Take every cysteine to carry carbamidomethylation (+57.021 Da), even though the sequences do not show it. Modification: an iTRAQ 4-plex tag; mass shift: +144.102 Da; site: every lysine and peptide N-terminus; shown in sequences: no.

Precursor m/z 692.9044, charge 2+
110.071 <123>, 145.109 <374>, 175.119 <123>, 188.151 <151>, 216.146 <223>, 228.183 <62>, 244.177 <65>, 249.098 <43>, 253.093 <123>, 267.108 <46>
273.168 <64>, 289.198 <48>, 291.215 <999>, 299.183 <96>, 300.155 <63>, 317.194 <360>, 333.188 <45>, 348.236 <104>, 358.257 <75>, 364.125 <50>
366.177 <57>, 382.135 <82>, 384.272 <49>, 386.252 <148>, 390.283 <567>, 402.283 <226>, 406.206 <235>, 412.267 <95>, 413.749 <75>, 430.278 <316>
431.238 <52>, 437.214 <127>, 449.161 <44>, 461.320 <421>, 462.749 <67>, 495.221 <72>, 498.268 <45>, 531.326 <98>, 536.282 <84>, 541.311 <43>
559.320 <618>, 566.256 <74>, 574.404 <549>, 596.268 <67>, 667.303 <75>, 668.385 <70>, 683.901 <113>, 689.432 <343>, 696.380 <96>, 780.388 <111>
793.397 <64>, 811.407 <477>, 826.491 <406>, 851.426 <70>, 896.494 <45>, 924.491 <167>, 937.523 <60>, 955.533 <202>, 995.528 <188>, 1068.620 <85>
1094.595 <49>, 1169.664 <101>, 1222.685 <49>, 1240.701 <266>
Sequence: ATLEHDLAVK - 99%
PTMs: only the fixed ones; Molecular formula: C56[13C]6H105N15[15N]2O18; Explained intensity: 84%; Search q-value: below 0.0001; Residues the ladder does not order: none
Assignments: 110.071 [imm. H], 145.109 [whole tag], 188.151 [a1], 216.146 [b1], 249.098 [int. EH-H2O], 253.093 [int. HD], 267.108 [int. EH], 289.198 [a2], 291.215 [y1], 299.183 [b2-H2O], 300.155 [int. DLA], 317.194 [b2], 364.125 [int. EHD-H2O], 366.177 [int. HDL], 382.135 [int. EHD], 390.283 [y2], 402.283 [a3], 406.206 [b6^2], 412.267 [b3-H2O], 413.749 [y6^2], 430.278 [b3], 437.214 [int. HDLA], 461.320 [y3], 462.749 [b7^2], 495.221 [int. LEHD], 498.268 [b8^2], 531.326 [a4], 541.311 [b4-H2O], 559.320 [b4], 574.404 [y4], 668.385 [a5], 683.901 [parent-H2O^2], 689.432 [y5], 696.380 [b5], 793.397 [b6-H2O], 811.407 [b6], 826.491 [y6], 896.494 [a7], 924.491 [b7], 937.523 [y7-H2O], 955.533 [y7], 995.528 [b8], 1068.620 [y8], 1094.595 [b9], 1169.664 [y9]

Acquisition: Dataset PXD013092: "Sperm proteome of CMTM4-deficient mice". The sample analysed here came from Mus musculus. Conditions of this sample: material: sperm; itraq mix: Cmtm4 knockout and wild type. The proteins had been digested by trypsin. Note that the instrument was Q Exactive.